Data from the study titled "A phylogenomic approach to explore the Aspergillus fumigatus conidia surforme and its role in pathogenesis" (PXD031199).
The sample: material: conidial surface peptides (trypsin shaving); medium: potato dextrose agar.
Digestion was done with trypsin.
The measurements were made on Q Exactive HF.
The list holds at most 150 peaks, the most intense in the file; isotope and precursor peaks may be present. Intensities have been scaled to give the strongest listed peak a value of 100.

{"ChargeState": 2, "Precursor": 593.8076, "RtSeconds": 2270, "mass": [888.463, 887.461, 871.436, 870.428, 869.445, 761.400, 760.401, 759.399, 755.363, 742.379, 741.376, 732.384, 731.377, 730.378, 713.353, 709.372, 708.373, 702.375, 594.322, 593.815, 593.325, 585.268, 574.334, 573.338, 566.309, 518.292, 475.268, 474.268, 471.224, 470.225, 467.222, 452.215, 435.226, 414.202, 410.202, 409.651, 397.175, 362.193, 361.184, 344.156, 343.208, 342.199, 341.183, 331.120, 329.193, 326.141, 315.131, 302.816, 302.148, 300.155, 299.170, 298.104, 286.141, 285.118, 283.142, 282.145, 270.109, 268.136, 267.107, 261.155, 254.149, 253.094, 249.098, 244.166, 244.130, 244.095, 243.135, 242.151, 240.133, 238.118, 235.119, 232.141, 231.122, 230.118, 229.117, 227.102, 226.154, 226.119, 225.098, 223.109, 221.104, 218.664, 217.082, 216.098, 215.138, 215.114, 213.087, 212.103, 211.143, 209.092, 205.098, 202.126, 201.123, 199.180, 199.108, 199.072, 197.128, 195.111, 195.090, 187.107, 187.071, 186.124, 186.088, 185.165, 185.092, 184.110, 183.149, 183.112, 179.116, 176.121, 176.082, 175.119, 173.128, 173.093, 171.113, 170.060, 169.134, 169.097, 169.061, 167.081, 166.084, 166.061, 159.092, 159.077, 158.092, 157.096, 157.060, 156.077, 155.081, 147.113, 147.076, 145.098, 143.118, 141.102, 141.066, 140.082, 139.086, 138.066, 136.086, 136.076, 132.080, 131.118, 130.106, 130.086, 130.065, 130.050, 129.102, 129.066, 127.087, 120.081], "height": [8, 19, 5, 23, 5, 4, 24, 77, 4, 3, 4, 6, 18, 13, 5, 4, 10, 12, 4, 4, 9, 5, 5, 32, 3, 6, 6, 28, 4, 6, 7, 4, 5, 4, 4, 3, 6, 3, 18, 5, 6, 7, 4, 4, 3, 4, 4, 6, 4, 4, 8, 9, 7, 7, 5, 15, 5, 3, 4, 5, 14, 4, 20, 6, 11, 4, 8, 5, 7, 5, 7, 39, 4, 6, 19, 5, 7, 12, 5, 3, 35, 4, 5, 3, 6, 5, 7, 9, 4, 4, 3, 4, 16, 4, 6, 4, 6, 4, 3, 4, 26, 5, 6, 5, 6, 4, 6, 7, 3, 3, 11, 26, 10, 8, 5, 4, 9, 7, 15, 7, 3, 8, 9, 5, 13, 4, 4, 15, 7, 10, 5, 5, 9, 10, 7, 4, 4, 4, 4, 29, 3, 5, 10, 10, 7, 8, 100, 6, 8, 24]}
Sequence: EGLQGEVIEGR [99%]
Modifications: none; Elemental formula: C49H83N15O19; Calculated monoisotopic mass: 1185.5990 Da; Mass error: +1.4 ppm; Intensity explained: 34%; Bonds covered: 9 of 10; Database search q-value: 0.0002; Measured neutral mass: 1185.601 Da
Explained peaks:
175.119	y1
232.141	y2
361.184	y3
474.268	y4
573.338	y5
702.375	y6
759.399	y7
887.461	y8
187.071	b2
300.155	b3
713.353	b7
158.092	y1-NH3
215.114	y2-NH3
344.156	y3-NH3
869.445	y8-H2O
870.428	y8-NH3
435.226	y8-H2O++
169.061	b2-H2O
282.145	b3-H2O
410.202	b4-H2O
467.222	b5-H2O
159.077	a2
286.141	int GEV
299.170	int GLQ
315.131	int QGE
414.202	int QGEV
176.121	y1 isotope
475.268	y4 isotope
760.401	y7 isotope
761.400	y7 2nd isotope
871.436	y8-NH3 isotope
888.463	y8 isotope